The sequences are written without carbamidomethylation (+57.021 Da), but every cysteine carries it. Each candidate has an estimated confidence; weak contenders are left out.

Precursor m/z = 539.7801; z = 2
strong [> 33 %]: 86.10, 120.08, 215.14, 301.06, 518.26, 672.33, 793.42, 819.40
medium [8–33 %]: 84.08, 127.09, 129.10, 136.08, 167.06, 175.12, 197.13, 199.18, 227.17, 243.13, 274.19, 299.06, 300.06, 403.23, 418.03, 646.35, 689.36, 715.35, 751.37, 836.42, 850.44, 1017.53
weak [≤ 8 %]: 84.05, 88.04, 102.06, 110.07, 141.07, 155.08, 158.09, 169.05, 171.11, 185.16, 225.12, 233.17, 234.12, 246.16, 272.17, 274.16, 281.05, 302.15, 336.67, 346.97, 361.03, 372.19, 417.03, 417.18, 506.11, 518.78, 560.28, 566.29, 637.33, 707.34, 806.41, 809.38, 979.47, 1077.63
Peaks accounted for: 120.08: imm. F, 518.26: y4, 819.40: y6-NH3, 215.14: a2, 86.10: imm. L/I, 672.33: y5-NH3, 836.42: y6, 175.12: y1, 274.19: y2, 403.23: y3, 243.13: b2, 689.36: y5, 225.12: b2-H2O, 102.06: a1, 84.05: imm. E-H2O, 372.19: b3-H2O, 336.67: y5-NH3 2+, 158.09: y1-NH3, 88.04: imm. D
Peptide candidates:
1) ELFK[Carbamyl]DEVR - 90%
Mods: carbamylation on K4
Share of listed intensity explained: 56%
Bonds covered: 6 of 7
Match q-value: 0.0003
Source protein: GMP synthase [glutamine-hydrolyzing] (guaA, Q9HXM6)
Position in protein: 378-385
Neutral mass: 1077.546 Da

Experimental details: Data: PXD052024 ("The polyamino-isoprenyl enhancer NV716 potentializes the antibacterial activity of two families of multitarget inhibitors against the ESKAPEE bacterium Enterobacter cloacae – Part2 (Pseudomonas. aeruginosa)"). Sample organism: Pseudomonas aeruginosa BWHPSA046. Sample conditions: strain: PAO1; material: total cell lysate; extract: streptavidin enrichment of desthiobiotin-clicked proteins. Digestion was done with trypsin. Instrument of acquisition: Q Exactive Plus. Fragment peaks have been charge-reduced to 1+ wherever their charge could be determined.